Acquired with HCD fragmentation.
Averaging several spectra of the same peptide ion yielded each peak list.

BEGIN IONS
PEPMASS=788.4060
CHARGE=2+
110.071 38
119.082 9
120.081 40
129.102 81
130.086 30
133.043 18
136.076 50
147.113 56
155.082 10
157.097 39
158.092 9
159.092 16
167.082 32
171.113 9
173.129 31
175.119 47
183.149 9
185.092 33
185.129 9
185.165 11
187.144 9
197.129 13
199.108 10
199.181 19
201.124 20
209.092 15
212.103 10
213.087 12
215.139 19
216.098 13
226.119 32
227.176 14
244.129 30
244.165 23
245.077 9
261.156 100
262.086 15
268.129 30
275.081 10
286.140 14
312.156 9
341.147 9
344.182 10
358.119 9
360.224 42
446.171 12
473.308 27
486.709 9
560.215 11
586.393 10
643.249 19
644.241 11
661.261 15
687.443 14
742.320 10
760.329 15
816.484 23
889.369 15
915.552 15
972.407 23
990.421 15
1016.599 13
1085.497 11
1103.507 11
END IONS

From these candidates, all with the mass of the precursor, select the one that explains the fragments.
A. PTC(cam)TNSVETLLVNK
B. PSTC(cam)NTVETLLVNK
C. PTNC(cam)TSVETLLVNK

B: PSTC(cam)NTVETLLVNK.

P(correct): 0.99
Fragment ions:
y1-18: 129.102
y1-17: 130.086
imm(C(cam)): 133.043
y1: 147.113
a2: 157.097
b2-18: 167.082
int. TV-28: 173.129
b2: 185.092
int. TL-28: 187.144
int. TL-18: 197.129
int. LL-28: 199.181
int. TV: 201.124
int. TL: 215.139
int. NT: 216.098
int. LL: 227.176
y2-17: 244.129
y2: 261.156
int. TC(cam): 262.086
b3-18: 268.129
int. C(cam)N: 275.081
b3: 286.140
int. ETL: 344.182
y3: 360.224
b4: 446.171
y4: 473.308
b5: 560.215
y5: 586.393
b6-18: 643.249
b6-17: 644.241
b6: 661.261
y6: 687.443
b7-18: 742.320
b7: 760.329
y7: 816.484
b8: 889.369
y8: 915.552
b9-18: 972.407
b9: 990.421
y9: 1016.599
b10-18: 1085.497
b10: 1103.507